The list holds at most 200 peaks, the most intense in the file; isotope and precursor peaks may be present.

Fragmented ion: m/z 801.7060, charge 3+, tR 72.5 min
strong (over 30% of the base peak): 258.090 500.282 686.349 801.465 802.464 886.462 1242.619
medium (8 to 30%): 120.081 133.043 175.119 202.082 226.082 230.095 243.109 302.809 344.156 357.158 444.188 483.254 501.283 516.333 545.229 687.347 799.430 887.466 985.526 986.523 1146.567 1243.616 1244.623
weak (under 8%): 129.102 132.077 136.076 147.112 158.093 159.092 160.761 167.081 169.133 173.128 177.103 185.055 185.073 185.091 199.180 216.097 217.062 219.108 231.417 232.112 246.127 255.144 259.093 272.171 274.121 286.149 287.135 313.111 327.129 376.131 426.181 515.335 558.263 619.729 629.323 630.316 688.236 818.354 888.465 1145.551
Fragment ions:
175.119	y_1
500.282	y_4
629.323	y_5
686.349	y_6
799.430	y_7
886.462	y_8
985.526	y_9
1145.551	y_10
1242.619	y_11
202.082	b_2
444.188	b_4
545.229	b_5
818.354	b_7
158.093	y_1-NH3
286.149	y_2-H2O
287.135	y_2-NH3
483.254	y_4-NH3
185.055	b_2-NH3
313.111	b_3-NH3
426.181	b_4-H2O
688.236	b_6-NH3
216.097	internal NT
230.095	internal PC(cam)-CO
243.109	internal NQ
246.127	internal C(cam)I-CO
258.090	internal PC(cam)
274.121	internal C(cam)I
344.156	internal QNT
357.158	internal PC(cam)V
376.131	internal NTC(cam)
133.043	immonium C(cam)
259.093	internal PC(cam) 13C
501.283	y_4 13C
687.347	y_6 13C
887.466	y_8 13C
888.465	y_8 13C2
986.523	y_9 13C
1243.616	y_11 13C
1244.623	y_11 13C2
Proposed peptides: {"SNQNTC(cam)INQTPC(cam)VSLGEPVER": "99%"}
Modifications: carbamidomethylation on C6 and carbamidomethylation on C12; Formula: C96H159N31O37S2; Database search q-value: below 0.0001; Protein's organism: Proteus mirabilis

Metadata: Species in the dataset: Candida albicans and Proteus mirabilis HI4320. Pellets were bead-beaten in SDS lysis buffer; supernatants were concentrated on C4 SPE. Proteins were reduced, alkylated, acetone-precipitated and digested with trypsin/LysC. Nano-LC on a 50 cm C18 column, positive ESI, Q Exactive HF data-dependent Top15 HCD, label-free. Experimental condition: strain: HI4320; medium: KBM cell culture medium; treatment: none (unconditioned medium); time: 5 h. enzyme=trypsin. Instrument | Q Exactive HF.